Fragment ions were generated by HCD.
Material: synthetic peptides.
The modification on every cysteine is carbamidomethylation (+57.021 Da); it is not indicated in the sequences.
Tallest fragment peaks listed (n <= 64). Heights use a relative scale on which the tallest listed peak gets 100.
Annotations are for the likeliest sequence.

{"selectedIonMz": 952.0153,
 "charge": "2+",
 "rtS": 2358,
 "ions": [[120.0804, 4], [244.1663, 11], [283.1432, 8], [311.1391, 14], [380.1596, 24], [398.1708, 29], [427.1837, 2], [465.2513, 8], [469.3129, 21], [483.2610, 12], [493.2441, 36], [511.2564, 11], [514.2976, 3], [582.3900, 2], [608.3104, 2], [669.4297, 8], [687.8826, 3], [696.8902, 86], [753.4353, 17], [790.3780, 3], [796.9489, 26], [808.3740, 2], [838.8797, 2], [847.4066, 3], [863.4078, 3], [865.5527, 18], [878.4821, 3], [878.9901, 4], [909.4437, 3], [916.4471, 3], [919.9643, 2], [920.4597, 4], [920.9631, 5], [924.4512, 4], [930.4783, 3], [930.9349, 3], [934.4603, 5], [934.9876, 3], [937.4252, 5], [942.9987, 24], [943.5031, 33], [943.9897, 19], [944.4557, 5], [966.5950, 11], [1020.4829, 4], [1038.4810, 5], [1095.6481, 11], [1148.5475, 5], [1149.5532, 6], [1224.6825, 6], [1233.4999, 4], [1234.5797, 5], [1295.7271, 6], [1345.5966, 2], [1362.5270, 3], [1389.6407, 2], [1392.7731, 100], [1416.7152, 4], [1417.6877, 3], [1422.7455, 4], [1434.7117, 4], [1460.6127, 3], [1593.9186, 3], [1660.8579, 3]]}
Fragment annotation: {"y2 +PK": 244.1663, "y4 +PK": 469.3129, "y5 +L": 582.3900, "y6 +S": 669.4297, "y8 +PV": 865.5527, "y9 +T": 966.5950, "y10 +E": 1095.6481, "y11 +E": 1224.6825, "y12 +A": 1295.7271, "y13 +P": 1392.7731, "y13^2+": 696.8902, "y14^2+ +L": 753.4353, "y15^2+ +S": 796.9489, "y16^2+ +Y": 878.4821, "b2 +FY": 311.1391, "b3 +S": 398.1708, "b4 +L": 511.2564, "b5 +P": 608.3104, "b7 +AE": 808.3740, "b8 +E": 937.4252, "b9 +T": 1038.4810, "b11 +PV": 1234.5797, "b13 +SL": 1434.7117, "y13-H2O^2+": 687.8826, "b3-H2O": 380.1596, "b4-H2O": 493.2441, "b7-H2O": 790.3780, "b9-H2O": 1020.4829, "b13-H2O": 1416.7152, "a2": 283.1432, "a4": 483.2610, "p-H2O^2+": 942.9987, "p-NH3^2+": 943.5031, "int. PAEE": 427.1837, "F immonium": 120.0804, "y16^2+ iso1": 878.9901}
Peptide call: FYSLPAEETPVSLPKPK (prob. 99%)
Chemical formula: C90H139N19O26
Share of listed intensity explained: 83%
Bond coverage: 13 of 16
Stretches of unproven order: P10-V11, P14-K15, P16-K17